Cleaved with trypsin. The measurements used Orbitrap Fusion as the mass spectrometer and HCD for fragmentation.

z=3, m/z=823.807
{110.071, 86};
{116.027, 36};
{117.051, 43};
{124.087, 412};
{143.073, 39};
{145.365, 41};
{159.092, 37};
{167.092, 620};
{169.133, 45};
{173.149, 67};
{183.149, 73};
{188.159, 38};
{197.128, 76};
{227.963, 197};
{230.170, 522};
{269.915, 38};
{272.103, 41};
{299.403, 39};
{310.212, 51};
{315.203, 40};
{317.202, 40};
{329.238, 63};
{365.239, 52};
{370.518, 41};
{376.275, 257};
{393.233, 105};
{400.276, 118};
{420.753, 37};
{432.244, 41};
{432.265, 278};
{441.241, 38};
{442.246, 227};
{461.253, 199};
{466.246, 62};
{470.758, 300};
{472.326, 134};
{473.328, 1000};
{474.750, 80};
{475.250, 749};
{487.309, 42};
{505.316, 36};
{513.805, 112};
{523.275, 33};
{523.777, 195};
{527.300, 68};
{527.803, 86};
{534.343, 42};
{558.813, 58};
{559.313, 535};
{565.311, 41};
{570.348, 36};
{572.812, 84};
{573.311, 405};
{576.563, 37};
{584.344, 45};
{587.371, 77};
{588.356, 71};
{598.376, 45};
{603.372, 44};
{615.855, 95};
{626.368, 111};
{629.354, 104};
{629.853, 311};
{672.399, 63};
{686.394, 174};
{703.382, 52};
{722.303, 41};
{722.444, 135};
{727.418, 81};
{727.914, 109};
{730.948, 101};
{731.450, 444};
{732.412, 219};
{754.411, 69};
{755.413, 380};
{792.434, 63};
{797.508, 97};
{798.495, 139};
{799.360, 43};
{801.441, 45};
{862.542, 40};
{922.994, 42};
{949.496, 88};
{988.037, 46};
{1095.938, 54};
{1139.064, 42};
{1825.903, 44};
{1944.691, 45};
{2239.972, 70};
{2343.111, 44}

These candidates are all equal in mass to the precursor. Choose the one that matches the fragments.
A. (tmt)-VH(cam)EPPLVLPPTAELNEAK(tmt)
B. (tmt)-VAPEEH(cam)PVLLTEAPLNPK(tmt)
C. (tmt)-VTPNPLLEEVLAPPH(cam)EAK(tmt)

(tmt)-VAPEEH(cam)PVLLTEAPLNPK(tmt), candidate B. Tally of matched b and y ions: 2 for A, 15 for B and 2 for C.

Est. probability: 90%
Fragment matches: [(110.07, "immonium H"), (230.17, "whole tag"), (310.21, "int(PVL)"), (329.24, "b1"), (376.28, "y1"), (400.28, "b2"), (466.25, "b6-H2O++"), (473.33, "y2"), (475.25, "b6++"), (523.78, "b7++"), (570.35, "y3-NH3"), (573.31, "b8++"), (587.37, "y3"), (598.38, "a4"), (626.37, "b4"), (629.85, "b9++"), (686.39, "b10++"), (727.42, "a5"), (727.91, "b11-H2O++"), (755.41, "b5"), (792.43, "b12-H2O++"), (797.51, "y5"), (801.44, "b12++"), (949.50, "b6")]